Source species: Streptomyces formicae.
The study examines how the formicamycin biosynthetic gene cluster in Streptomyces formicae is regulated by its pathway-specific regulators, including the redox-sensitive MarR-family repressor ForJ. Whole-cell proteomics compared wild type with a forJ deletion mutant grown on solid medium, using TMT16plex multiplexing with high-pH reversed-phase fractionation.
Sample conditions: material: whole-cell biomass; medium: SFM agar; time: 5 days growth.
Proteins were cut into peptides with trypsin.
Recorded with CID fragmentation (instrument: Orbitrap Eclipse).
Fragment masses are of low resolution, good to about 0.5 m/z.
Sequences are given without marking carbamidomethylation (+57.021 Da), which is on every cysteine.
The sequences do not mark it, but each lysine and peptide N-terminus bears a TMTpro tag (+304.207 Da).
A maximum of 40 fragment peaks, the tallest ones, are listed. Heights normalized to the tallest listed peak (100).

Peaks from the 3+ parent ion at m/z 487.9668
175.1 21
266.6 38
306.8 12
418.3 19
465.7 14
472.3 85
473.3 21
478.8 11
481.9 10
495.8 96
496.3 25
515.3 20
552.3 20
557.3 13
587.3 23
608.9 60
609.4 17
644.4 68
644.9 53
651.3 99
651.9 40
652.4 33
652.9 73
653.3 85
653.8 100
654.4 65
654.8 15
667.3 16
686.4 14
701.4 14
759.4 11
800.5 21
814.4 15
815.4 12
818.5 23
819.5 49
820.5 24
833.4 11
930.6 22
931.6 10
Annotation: y1 (175.1); b2 2+ (266.6); y8 2+ (465.7); y4 (472.3); y4 13C (473.3); precursor-H2O 3+ (481.9); b6 2+ (495.8); b2-NH3 (515.3); b7 2+ (552.3); y5 (587.3); b8 2+ (608.9); b9 2+ (644.4); y6 (686.4); b4-NH3 (759.4); y7 (833.4); y8 (930.6); y8 13C (931.6)
Ranked matches:
- ARPFVDLLAR (confident)
Modified residues: only the fixed ones
Chemical formula: C61[13C]7H113N17[15N]2O16
Theoretical neutral mass: 1460.8788 Da
Precursor error: -0.2 ppm
Intensity explained: 39%
Protein match: Trans-aconitate 2-methyltransferase (tam, A0A291QA42)
Protein positions: 19-28
Taxon: Streptomyces formicae
Stretches of unproven order: A1-R2